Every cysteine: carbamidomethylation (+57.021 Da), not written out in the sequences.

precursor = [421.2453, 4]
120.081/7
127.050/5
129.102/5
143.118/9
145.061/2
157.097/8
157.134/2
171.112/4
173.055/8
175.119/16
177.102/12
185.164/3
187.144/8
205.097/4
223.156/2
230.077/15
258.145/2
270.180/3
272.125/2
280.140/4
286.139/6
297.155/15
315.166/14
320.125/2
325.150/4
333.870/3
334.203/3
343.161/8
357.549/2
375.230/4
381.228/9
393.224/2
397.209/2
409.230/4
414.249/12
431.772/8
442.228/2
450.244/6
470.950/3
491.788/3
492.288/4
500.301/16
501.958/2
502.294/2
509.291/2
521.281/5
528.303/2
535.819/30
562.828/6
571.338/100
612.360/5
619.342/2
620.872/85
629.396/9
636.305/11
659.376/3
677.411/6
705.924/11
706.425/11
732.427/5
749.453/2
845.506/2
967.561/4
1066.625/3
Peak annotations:
175.119 y1 +R
409.230 y3 +PH
749.453 y6 +IAR
375.230 y6(2+)
431.772 y7(2+) +I
500.301 y8(2+) +H
333.870 y8(3+)
535.819 y9(2+) +A
357.549 y9(3+)
571.338 y10(2+) +A
381.228 y10(3+)
620.872 y11(2+) +V
414.249 y11(3+)
677.411 y12(2+) +L
705.924 y13(2+) +G
470.950 y13(3+)
509.291 y14(3+) +D
528.303 y15(3+) +G
157.097 b2 +VG
272.125 b3 +D
442.228 b5 +GL
619.342 y5-17
732.427 y6-17
845.506 y7-17
491.788 y8-17(2+)
562.828 y10-17(2+)
612.360 y11-17(2+)
129.102 a2
143.118 internal GL-28
145.061 internal GD-28
171.112 internal GL
173.055 internal GD
230.077 internal GDG
270.180 internal GLV
280.140 internal AAH
286.139 internal DGL
343.161 internal GDGL
334.203 y8(3+) M+1
706.425 y13(2+) M+1
Best match: VGDGLVAAHIIARPHR
Probability correct: 99%
Competing matches: none in contention
Mods: none
Molecular formula: C74H124N26O19
Mass error: -0.9 ppm
Matched intensity: 76%
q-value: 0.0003
Order taken from the database: I11-R13, P14-H15
Probable co-eluting peptide: GFDAGAFR/2 at m/z 420.70, with b2 205.097, b3 320.125, y3 393.224, y4 450.244, y5 521.281, y6 636.305

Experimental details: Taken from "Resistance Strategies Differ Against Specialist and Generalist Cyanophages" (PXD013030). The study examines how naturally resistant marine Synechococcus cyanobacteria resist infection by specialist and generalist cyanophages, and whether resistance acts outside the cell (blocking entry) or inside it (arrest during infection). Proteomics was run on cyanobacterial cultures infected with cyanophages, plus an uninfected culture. Digestion protease: trypsin. Measured on Q Exactive (HCD).